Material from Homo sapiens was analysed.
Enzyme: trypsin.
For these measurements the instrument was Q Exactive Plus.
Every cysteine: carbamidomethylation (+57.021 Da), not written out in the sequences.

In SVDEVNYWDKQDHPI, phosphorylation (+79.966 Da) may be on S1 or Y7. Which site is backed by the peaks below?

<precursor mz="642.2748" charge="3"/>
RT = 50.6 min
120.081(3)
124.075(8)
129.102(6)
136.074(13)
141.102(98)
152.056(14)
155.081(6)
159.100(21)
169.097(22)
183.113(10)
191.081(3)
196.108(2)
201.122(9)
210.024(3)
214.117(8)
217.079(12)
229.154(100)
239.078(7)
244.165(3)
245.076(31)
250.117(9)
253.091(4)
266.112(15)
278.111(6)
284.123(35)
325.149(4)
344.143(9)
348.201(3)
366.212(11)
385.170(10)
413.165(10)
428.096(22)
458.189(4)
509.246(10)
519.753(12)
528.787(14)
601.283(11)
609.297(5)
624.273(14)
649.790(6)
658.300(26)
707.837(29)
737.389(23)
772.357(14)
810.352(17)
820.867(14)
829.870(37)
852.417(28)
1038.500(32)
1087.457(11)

Supporting ion data: y10++ at 658.300, y11++ at 707.837 and y13++ at 829.870. Fit: S1, not Y7. It is on S1, making the peptide S(+79.97)VDEVNYWDKQDHPI.

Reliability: 99%
Assigned peaks: {"229.154": "y2", "366.212": "y3", "609.297": "y5", "737.389": "y6", "852.417": "y7", "1038.500": "y8", "519.753": "y8++", "601.283": "y9++", "658.300": "y10++", "707.837": "y11++", "772.357": "y12++", "829.870": "y13++", "348.201": "y3-H2O", "649.790": "y10-NH3++", "820.867": "y13-H2O++", "169.097": "b2-H3PO4", "284.123": "b3-H3PO4", "413.165": "b4-H3PO4", "239.078": "a2", "214.117": "int. VN", "217.079": "int. DE-CO", "245.076": "int. DE", "250.117": "int. NY-CO", "253.091": "int. DH", "278.111": "int. NY", "344.143": "int. VDE", "458.189": "int. DEVN", "509.246": "int. KQDH", "136.074": "Y immonium"}